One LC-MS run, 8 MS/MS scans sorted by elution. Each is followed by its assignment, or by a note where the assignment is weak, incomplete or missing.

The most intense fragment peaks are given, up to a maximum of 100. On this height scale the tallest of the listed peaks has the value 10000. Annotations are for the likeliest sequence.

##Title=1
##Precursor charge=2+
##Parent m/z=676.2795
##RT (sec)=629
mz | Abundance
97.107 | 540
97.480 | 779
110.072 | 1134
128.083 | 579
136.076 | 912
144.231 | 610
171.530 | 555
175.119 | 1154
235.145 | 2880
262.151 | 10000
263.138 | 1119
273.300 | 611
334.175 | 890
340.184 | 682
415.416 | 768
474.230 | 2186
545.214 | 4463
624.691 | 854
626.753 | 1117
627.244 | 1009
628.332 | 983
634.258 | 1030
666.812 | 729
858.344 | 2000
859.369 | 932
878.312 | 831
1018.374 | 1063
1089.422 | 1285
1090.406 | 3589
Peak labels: {"imm. H": 110.072, "imm. Y": 136.076, "y1": 175.119, "a2": 235.145, "y2": 262.151, "b2": 263.138, "b3": 334.175, "y4": 474.230, "y9++": 545.214, "y10++": 626.753, "y5": 634.258, "y7": 858.344, "b7": 878.312, "y8": 1018.374, "y9": 1089.422, "b9": 1090.406}
Proposed sequence: VYAC[+57.0215]SHC[+57.0215]PDSR (0.99)

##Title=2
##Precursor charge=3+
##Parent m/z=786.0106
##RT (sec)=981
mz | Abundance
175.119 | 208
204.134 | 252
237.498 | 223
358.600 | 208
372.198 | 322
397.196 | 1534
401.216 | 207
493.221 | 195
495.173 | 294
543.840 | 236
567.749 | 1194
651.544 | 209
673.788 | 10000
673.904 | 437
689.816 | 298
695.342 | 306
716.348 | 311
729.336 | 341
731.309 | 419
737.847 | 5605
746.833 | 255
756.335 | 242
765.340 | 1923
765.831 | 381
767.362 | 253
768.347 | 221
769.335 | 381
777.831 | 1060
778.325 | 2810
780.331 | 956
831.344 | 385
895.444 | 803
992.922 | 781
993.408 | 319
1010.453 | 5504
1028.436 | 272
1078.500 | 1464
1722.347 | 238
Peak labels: {"y1": 175.119, "b4": 372.198, "y9++": 567.749, "y11++": 673.788, "b13++": 689.816, "b7": 695.342, "y12++": 731.309, "precursor-NH3+++": 780.331, "y14++": 831.344, "y17++": 992.922, "b10": 1010.453, "y18++": 1028.436}
Proposed sequence: SGRAPPEAEDPDRGQPC[+57.0215]NSC[+57.0215]R (0.90)

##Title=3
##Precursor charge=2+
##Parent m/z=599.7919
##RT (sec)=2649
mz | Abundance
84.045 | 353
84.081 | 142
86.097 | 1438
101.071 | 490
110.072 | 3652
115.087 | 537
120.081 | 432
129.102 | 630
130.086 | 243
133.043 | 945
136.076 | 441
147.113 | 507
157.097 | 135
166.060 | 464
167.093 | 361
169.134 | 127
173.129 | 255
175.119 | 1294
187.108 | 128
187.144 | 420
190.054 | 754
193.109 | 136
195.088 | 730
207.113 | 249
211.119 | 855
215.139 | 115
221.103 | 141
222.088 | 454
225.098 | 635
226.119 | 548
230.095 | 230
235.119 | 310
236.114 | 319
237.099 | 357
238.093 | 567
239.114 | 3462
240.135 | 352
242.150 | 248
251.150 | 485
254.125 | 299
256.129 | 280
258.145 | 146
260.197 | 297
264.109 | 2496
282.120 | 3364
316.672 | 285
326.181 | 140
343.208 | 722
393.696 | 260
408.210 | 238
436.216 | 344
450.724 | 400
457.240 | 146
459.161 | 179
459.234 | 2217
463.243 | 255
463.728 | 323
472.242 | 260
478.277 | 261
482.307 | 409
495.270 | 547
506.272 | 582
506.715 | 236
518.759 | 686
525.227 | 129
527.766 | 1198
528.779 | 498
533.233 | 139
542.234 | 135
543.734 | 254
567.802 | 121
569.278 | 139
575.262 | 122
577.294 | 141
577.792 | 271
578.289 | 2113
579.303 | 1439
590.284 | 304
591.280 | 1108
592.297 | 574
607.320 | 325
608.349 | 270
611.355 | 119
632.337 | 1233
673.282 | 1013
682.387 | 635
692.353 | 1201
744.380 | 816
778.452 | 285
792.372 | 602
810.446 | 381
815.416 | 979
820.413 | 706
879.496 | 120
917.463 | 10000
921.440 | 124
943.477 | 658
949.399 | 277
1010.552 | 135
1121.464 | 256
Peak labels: {"imm. Q-NH3": 84.045, "imm. Q": 101.071, "imm. H": 110.072, "imm. Y": 136.076, "y1": 175.119, "int. PQ": 226.119, "int. HP": 235.119, "a2": 254.125, "b2-H2O": 264.109, "b2": 282.120, "y3-NH3": 326.181, "y3": 343.208, "y7-NH3++": 450.724, "y7++": 459.234, "y4": 506.272, "y8++": 527.766, "int. PQWY": 575.262, "precursor-NH3++": 591.280, "y5": 692.353, "y6": 820.413, "y7": 917.463}
Proposed sequence: [+43.0058]-THPQWYPAR (0.99)

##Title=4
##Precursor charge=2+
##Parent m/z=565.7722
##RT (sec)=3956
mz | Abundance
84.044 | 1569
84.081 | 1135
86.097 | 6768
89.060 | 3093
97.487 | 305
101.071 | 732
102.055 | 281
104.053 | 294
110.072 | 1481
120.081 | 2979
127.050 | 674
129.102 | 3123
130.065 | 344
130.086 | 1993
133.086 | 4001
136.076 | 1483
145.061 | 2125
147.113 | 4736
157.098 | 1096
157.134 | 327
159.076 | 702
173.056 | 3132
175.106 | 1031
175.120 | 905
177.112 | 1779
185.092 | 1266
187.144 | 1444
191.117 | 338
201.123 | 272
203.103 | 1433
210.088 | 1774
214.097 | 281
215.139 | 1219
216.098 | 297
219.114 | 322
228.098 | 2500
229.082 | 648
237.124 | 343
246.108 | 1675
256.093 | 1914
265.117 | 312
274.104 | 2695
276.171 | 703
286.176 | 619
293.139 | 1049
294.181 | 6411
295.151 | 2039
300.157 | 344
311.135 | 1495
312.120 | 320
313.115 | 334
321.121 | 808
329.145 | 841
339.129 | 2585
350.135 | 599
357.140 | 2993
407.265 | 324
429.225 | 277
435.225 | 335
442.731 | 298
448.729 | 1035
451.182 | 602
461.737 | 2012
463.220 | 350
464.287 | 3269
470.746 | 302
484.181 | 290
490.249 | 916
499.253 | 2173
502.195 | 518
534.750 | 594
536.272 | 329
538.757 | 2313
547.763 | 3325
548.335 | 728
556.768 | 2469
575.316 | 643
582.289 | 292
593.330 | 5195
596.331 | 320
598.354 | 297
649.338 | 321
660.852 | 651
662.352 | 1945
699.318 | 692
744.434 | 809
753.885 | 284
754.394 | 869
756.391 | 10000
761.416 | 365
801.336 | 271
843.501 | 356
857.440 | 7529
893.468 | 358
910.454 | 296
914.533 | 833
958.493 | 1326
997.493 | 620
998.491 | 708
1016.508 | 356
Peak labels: {"imm. E-H2O": 84.044, "imm. K-NH3": 84.081, "imm. L/I": 86.097, "imm. E": 102.055, "imm. F": 120.081, "y1-H2O": 129.102, "y1-NH3": 130.086, "imm. Y": 136.076, "a2": 145.061, "y1": 147.113, "int. GT": 159.076, "b2": 173.056, "int. TT-CO": 175.106, "int. TT-H2O": 185.092, "int. TT": 203.103, "int. TY-CO": 237.124, "a3": 246.108, "b3-H2O": 256.093, "int. TY": 265.117, "b3": 274.104, "y2-H2O": 276.171, "y2": 294.181, "int. EGI": 300.157, "int. YEG": 350.135, "b4-H2O": 357.140, "y3": 407.265, "y7++": 429.225, "int. TYEG": 451.182, "int. YEGI": 463.220, "y4": 464.287, "y8-H2O++": 470.746, "y9-H2O++": 499.253, "precursor-H2O++": 556.768, "y5-H2O": 575.316, "y5": 593.330, "y6": 756.391, "y7": 857.440, "y8": 958.493, "y9-H2O": 997.493, "y9-NH3": 998.491}
Proposed sequence: N[+0.9840]GTTYEGIFK (0.99)

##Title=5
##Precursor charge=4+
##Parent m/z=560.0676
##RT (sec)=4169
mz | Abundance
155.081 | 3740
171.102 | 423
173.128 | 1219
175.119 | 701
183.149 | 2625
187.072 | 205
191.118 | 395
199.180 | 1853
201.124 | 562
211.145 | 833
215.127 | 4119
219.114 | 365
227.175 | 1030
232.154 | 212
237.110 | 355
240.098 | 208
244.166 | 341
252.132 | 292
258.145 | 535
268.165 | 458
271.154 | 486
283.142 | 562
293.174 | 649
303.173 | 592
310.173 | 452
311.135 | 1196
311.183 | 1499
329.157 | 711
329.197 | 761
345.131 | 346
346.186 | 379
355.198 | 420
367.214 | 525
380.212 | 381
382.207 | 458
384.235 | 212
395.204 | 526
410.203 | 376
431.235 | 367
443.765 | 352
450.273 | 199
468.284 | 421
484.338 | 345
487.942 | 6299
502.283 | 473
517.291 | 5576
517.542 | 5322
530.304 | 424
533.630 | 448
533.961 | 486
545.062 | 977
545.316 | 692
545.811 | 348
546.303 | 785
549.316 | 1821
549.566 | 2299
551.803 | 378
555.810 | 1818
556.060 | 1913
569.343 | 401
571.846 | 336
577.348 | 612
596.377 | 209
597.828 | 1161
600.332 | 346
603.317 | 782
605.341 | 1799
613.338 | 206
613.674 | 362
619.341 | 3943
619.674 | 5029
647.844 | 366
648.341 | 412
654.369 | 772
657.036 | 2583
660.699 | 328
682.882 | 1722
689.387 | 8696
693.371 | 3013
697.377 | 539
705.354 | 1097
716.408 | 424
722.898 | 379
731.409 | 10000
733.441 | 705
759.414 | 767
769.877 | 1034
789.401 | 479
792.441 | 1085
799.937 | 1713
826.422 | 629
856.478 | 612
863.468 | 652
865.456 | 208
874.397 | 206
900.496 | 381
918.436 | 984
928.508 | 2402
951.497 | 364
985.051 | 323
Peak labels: {"y1": 175.119, "b2-NH3": 252.132, "int. IGS": 258.145, "int. PIG": 268.165, "int. PIGS": 355.198, "b7-NH3++": 380.212, "int. GSLH": 395.204, "y3": 468.284, "y13+++": 487.942, "y19++++": 517.291, "y19++++ isotope": 517.542, "y14+++": 533.630, "y14+++ isotope": 533.961, "precursor-NH3++++": 555.810, "precursor-NH3++++ isotope": 556.060, "y10++": 597.828, "y16+++": 600.332, "int. PIGSLH": 605.341, "y17+++": 619.341, "y17+++ isotope": 619.674, "y11++": 654.369, "y18+++": 657.036, "y12++": 682.882, "y19+++": 689.387, "y13-NH3++": 722.898, "y13++": 731.409, "b7-NH3": 759.414, "y14++": 799.937, "y15++": 856.478, "y17++": 928.508, "y18++": 985.051}
Proposed sequence: [+43.0058]-KPIGSLHPGLGC[+57.0215]VLSLPHRR (0.80); else K[+43.0058]PIGSLHPGLGC[+57.0215]VLSLPHRR (0.15)

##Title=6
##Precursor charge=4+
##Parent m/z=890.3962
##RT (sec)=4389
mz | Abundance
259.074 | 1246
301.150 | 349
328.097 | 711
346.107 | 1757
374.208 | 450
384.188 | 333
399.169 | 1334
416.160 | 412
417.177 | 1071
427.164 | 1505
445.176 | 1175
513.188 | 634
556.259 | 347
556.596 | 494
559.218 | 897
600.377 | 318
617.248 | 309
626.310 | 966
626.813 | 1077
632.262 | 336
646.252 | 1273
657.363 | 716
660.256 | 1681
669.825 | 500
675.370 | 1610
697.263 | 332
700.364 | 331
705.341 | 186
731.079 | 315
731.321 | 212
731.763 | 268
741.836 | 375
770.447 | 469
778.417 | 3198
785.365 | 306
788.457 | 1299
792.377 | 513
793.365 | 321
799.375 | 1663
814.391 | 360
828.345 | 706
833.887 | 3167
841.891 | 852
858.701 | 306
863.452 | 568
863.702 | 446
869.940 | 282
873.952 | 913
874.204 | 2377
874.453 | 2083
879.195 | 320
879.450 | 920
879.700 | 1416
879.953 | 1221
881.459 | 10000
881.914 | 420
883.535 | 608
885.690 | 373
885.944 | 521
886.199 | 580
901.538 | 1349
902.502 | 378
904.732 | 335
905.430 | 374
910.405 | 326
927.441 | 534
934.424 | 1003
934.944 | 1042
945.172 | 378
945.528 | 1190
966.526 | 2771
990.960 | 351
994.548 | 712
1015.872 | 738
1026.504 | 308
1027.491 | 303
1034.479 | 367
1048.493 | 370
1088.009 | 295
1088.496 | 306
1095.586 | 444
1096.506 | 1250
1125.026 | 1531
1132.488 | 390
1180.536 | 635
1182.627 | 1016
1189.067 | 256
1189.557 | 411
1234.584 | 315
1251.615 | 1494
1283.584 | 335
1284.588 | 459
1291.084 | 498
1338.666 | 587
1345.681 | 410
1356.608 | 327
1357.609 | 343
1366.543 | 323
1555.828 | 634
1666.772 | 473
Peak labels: {"b2-NH3": 259.074, "int. SVN": 301.150, "b3-NH3": 346.107, "int. ASPQ": 384.188, "int. PC[+57.0215]AS": 416.160, "b4-NH3": 445.176, "y15+++": 556.259, "y15+++ isotope": 556.596, "b5-NH3": 559.218, "y11++": 626.310, "y11++ isotope": 626.813, "b6-NH3": 646.252, "y12++": 669.825, "y13++": 705.341, "y14++": 785.365, "y7": 799.375, "y15++": 833.887, "y16-H2O++": 881.914, "y8-NH3": 910.405, "y8": 927.441, "y17++": 934.424, "y18++": 990.960, "y9": 1026.504, "y20-NH3++": 1088.009, "y20++": 1096.506, "y21++": 1125.026, "y22-NH3++": 1180.536, "y22++": 1189.067, "y11-NH3": 1234.584, "y11": 1251.615, "y15": 1666.772}
Proposed sequence: QM[+15.9949]SVNSSIMGMQGPNLSNPC[+57.0215]ASPQVQPMHSEAK (0.90)

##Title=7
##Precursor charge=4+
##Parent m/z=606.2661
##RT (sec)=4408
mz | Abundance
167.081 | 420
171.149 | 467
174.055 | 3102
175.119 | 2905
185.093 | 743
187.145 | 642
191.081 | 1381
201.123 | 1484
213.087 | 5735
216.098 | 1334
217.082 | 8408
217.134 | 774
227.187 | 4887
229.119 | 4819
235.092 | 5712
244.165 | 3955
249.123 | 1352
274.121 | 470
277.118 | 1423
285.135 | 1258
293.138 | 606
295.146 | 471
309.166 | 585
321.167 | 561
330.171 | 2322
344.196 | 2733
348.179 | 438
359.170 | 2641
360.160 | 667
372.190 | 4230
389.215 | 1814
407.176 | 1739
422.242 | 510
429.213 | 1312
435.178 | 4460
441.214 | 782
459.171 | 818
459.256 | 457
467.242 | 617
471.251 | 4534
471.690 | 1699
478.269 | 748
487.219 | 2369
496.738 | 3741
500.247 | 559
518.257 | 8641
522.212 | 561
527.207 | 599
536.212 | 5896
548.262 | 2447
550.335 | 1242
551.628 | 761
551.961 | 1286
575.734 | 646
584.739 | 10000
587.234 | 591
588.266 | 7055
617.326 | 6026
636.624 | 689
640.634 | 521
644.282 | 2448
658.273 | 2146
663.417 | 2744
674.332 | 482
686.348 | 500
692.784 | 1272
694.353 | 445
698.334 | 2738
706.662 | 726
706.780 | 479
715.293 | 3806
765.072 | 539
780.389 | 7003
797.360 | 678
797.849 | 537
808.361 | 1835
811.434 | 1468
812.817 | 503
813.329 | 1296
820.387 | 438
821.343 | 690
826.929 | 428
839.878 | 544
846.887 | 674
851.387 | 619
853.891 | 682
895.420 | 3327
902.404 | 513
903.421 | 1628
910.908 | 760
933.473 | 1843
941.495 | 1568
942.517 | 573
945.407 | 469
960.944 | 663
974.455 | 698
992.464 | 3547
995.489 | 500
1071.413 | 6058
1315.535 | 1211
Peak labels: {"y1": 175.119, "int. PD-CO": 185.093, "int. VE-CO": 201.123, "int. PD": 213.087, "int. VE": 229.119, "b2": 285.135, "int. FF": 295.146, "y5++": 309.166, "int. PFN": 359.170, "y3-NH3": 372.190, "y3": 389.215, "b7++": 471.690, "y8++": 496.738, "y4-H2O": 500.247, "y4": 518.257, "b8-H2O++": 527.207, "b8++": 536.212, "b9-H2O++": 575.734, "b9++": 584.739, "y5": 617.326, "b10++": 658.273, "b11-NH3++": 706.780, "b11++": 715.293, "y6": 780.389, "b13-NH3++": 812.817, "b6": 813.329, "y7": 895.420, "y8-H2O": 974.455, "y8": 992.464, "b8": 1071.413, "b10": 1315.535}
Proposed sequence: HFFHEDEEPFNPDYVEVDR via the M+1 peak (0.90)

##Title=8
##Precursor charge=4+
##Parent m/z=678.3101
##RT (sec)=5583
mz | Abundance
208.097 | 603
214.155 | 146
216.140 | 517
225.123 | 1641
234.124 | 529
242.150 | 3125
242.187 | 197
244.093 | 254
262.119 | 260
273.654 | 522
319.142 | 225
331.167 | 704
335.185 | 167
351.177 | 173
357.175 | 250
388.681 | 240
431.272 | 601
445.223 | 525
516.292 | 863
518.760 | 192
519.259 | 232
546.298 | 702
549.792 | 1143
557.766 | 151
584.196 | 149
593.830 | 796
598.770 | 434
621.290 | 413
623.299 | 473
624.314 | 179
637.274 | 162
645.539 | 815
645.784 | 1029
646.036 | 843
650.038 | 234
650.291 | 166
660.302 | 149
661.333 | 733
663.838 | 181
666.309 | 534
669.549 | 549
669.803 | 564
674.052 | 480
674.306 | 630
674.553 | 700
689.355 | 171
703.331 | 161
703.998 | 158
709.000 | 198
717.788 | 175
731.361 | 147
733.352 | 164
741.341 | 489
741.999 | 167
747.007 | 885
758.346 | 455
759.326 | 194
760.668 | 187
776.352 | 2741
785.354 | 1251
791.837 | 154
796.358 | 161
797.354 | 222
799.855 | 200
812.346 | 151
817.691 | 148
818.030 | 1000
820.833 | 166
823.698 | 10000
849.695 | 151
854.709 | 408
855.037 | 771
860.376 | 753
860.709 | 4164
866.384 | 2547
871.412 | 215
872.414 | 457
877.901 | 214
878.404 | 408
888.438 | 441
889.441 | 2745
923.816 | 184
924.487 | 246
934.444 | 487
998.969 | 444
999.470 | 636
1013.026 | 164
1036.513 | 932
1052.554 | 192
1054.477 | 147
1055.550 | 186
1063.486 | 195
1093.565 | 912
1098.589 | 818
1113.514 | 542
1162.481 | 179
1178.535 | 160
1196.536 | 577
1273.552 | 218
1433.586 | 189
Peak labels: {"a2": 214.155, "y3++": 216.140, "b2-NH3": 225.123, "b2": 242.150, "int. QD": 244.093, "y4++": 273.654, "y5++": 331.167, "b3": 357.175, "y6++": 388.681, "y3": 431.272, "y7++": 445.223, "y8++": 518.760, "y8++ isotope": 519.259, "y4": 546.298, "y9++": 598.770, "b10++": 621.290, "y14+++": 623.299, "y20++++": 650.038, "y20++++ isotope": 650.291, "y5": 661.333, "y15+++": 666.309, "precursor-NH3++++": 674.052, "precursor-NH3++++ isotope": 674.306, "precursor-NH3++++ 2nd isotope": 674.553, "y16+++": 709.000, "y17+++": 747.007, "y6-H2O": 758.346, "y6-NH3": 759.326, "y6": 776.352, "y18+++": 785.354, "y12++": 799.855, "y19+++": 823.698, "y20+++": 866.384, "y7-NH3": 872.414, "y13++": 877.901, "y13++ isotope": 878.404, "y7": 889.441, "y14++": 934.444, "y15++": 998.969, "y15++ isotope": 999.470, "y8": 1036.513, "y16-NH3++": 1054.477, "y9-H2O": 1178.535, "y9": 1196.536, "b20-H2O++": 1273.552}
Proposed sequence: LQDDNQELRELC[+57.0215]C[+57.0215]FLDDDRQK (0.99)

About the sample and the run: Material from Homo sapiens was analysed. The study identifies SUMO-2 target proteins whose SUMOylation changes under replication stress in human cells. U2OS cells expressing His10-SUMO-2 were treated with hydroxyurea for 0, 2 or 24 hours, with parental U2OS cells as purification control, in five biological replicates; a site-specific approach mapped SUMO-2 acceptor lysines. Sample details: strain: U2OS; extract: His10-SUMO-2 conjugate purification (denaturing). Enzyme used for proteolysis: trypsin. The method of fragmentation was HCD.